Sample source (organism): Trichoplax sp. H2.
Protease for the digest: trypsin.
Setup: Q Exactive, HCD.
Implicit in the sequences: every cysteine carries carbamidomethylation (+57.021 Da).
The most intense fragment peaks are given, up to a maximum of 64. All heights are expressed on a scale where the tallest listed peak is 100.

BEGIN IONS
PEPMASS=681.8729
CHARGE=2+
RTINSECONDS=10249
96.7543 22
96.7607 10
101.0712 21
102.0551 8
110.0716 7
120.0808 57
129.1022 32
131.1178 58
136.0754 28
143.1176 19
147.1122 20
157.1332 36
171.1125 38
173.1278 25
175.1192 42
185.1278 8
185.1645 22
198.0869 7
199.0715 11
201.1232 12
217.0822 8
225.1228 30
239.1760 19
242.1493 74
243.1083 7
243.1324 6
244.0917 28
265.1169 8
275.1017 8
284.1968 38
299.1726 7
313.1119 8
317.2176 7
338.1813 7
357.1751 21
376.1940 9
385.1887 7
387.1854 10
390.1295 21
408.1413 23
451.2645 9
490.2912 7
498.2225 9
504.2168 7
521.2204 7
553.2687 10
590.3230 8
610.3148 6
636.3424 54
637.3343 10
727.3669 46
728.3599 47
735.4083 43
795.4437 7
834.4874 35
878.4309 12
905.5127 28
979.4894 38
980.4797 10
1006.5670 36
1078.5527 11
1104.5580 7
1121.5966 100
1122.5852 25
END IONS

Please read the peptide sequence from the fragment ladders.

The neutral mass calculated from the precursor m/z 681.8729 and charge 2+ is 1361.731 Da.

y series, read from the C-terminus, starting from water plus a proton (19.018):
y1 175.1192: +156.1014 = R
y2 338.1813: +163.0621 = Y
y3 451.2645: +113.0832 = L/I
y5 636.3424: +185.0779 = a gap that fits A + N, or G + Q (order open)
y6 735.4083: +99.0659 = V
y7 834.4874: +99.0791 = V
y8 905.5127: +71.0253 = A
y9 1006.5670: +101.0543 = T
y10 1121.5966: +115.0296 = D
How far from the last y ion to MH+? 241.14 = a gap that fits L/I + Q (order open)

b ladder, read from the N-terminal end, beginning with a proton (1.007):
b2 242.1493: +241.1420 = a gap that fits L/I + Q (order open)
b3 357.1751: +115.0258 = D

Together the steps give {241.1420}DTAVV{185.0779}LYR, with each open stretch written as its mass. Read L as L or I.

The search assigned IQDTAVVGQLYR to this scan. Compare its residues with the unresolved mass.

IQ weighs 241.143, for the gap of 241.1420.
GQ weighs 185.080, for the gap of 185.0779.
The peptide's calculated mass is 1361.730 Da.

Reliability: firm
Peak identities: 1121.5966 (y10), 242.1493 (b2), 636.3424 (y5), 735.4083 (y6), 175.1192 (y1), 1006.5670 (y9), 834.4874 (y7), 225.1228 (b2-NH3), 136.0754 (Y immonium), 905.5127 (y8), 357.1751 (b3), 101.0712 (Q immonium), 387.1854 (int DTAV), 451.2645 (y3), 1104.5580 (y10-NH3), 338.1813 (y2), 299.1726 (int GQL), 610.3148 (b6-H2O)